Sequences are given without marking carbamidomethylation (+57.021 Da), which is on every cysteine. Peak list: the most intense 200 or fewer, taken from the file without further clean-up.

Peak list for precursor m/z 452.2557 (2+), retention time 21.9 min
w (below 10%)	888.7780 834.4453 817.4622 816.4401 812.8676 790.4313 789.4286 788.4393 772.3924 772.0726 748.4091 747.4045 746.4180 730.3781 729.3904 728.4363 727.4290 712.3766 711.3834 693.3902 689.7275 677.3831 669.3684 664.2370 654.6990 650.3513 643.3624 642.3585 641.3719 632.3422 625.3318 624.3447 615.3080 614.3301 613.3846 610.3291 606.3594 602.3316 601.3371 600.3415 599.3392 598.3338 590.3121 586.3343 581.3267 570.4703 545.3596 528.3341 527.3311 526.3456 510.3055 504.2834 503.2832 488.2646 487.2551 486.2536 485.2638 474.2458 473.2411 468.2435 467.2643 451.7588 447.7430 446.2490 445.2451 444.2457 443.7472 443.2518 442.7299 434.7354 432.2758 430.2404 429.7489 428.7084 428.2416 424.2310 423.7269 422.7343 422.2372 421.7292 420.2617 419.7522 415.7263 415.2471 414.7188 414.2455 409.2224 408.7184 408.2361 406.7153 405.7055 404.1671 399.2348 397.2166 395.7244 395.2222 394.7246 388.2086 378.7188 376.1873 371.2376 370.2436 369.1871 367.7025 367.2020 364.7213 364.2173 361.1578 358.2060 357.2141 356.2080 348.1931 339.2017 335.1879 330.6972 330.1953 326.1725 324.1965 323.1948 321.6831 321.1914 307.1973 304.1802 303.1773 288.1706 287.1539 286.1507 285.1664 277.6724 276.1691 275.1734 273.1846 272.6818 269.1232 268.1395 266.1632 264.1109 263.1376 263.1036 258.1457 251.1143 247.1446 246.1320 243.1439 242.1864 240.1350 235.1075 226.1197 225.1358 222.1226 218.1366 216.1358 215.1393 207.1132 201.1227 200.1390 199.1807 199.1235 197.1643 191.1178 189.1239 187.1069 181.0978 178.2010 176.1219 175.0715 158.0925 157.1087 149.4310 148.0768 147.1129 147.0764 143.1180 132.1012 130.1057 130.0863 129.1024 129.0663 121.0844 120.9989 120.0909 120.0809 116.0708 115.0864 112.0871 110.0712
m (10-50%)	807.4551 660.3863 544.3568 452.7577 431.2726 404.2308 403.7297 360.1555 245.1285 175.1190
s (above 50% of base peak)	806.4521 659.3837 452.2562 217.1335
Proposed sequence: PFDLKQR
Confidence in the match: very high, 99%
Runners-up: none found
Molecular formula: C41H66N12O11; Error: -0.6 ppm; Matched intensity: 89%
Interpreted peaks: [(112.0871, "immonium R-NH3"), (120.0809, "immonium F"), (121.0844, "immonium F 13C"), (157.1087, "y1-H2O"), (158.0925, "y1-NH3"), (175.1190, "y1"), (176.1219, "y1 13C"), (217.1335, "a2"), (218.1366, "a2 13C"), (235.1075, "int. FD-CO"), (242.1864, "int. LK"), (245.1285, "b2"), (246.1320, "b2 13C"), (263.1036, "int. FD"), (272.6818, "y4 2+"), (273.1846, "y4 2+ 13C"), (285.1664, "y2-H2O"), (286.1507, "y2-NH3"), (287.1539, "y2-NH3 13C"), (303.1773, "y2"), (304.1802, "y2 13C"), (321.1914, "y5-H2O 2+"), (321.6831, "y5-NH3 2+"), (330.1953, "y5 2+"), (330.6972, "y5 2+ 13C"), (357.2141, "int. DLK"), (360.1555, "b3"), (361.1578, "b3 13C"), (370.2436, "int. LKQ"), (376.1873, "int. FDL"), (394.7246, "y6-H2O 2+"), (403.7297, "y6 2+"), (404.2308, "y6 2+ 13C"), (414.2455, "y3-NH3"), (415.2471, "y3-NH3 13C"), (431.2726, "y3"), (432.2758, "y3 13C"), (443.2518, "p-H2O 2+"), (443.7472, "p-NH3 2+"), (444.2457, "p-NH3 2+ 13C"), (445.2451, "a4"), (446.2490, "a4 13C"), (452.2562, "p 2+"), (452.7577, "p 2+ 13C"), (473.2411, "b4"), (474.2458, "b4 13C"), (504.2834, "int. FDLK"), (526.3456, "y4-H2O"), (527.3311, "y4-NH3"), (528.3341, "y4-NH3 13C"), (544.3568, "y4"), (545.3596, "y4 13C"), (601.3371, "b5"), (641.3719, "y5-H2O"), (642.3585, "y5-NH3"), (643.3624, "y5-NH3 13C"), (659.3837, "y5"), (660.3863, "y5 13C"), (711.3834, "b6-H2O"), (729.3904, "b6"), (788.4393, "y6-H2O"), (789.4286, "y6-NH3"), (790.4313, "y6-NH3 13C"), (806.4521, "y6"), (807.4551, "y6 13C")]

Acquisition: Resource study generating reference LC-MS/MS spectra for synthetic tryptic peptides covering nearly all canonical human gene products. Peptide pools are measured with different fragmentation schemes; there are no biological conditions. Sample conditions: run type: standard. Dissociation method: HCD. No biological sample was used; the peptides were synthesised.